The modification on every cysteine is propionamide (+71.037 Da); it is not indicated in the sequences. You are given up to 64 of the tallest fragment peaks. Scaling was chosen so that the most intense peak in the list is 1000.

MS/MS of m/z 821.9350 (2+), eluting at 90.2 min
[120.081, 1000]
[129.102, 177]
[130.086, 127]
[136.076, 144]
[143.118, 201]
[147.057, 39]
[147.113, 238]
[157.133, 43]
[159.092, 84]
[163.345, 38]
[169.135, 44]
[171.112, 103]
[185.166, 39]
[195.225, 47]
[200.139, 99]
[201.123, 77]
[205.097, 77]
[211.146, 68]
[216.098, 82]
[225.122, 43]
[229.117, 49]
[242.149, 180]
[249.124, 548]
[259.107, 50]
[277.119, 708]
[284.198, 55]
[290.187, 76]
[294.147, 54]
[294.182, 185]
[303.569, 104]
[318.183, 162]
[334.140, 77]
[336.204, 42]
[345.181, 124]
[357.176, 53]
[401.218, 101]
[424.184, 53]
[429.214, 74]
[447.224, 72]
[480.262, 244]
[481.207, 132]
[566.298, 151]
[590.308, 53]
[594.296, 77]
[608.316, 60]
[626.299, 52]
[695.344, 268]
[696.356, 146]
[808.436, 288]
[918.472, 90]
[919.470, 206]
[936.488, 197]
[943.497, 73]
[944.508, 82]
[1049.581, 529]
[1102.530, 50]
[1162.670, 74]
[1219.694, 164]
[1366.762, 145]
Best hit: FEFGILQLSQWFK
Reliability: 0.99
Alternative assignments: nothing close
Chemical formula: C82H115N17O19; Theoretical neutral mass: 1641.8555 Da; Precursor error: -0.0 ppm; Backbone bonds with an ion: 11 of 12; Observed mass: 1641.855 Da; Order not shown by the fragments: F1-E2
Marked peaks:
120.081  F immonium
129.102  y1-H2O
130.086  y1-NH3
143.118  int(GI-CO)
147.113  y1
159.092  W immonium
171.112  int(GI)
201.123  int(LS)
205.097  int(FG)
216.098  int(SQ)
242.149  int(LQ)
249.124  a2
259.107  b2-H2O
277.119  b2
284.198  int(GIL)
294.182  y2
318.183  int(FGI)
334.140  int(EFG)
424.184  b3
447.224  int(EFGI)
480.262  y3
481.207  b4
566.298  a5
590.308  y4-H2O
594.296  b5
608.316  y4
695.344  y5
808.436  y6
918.472  y7-H2O
919.470  y7-NH3
936.488  y7
1049.581  y8
1162.670  y9
1219.694  y10
1366.762  y11

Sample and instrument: The material is from Bos taurus. The sample: strain: German Holstein; material: kidney cortex and medulla; medium: total mixed ration, 15% crude protein. Enzyme: trypsin. Instrument of acquisition: Q Exactive HF.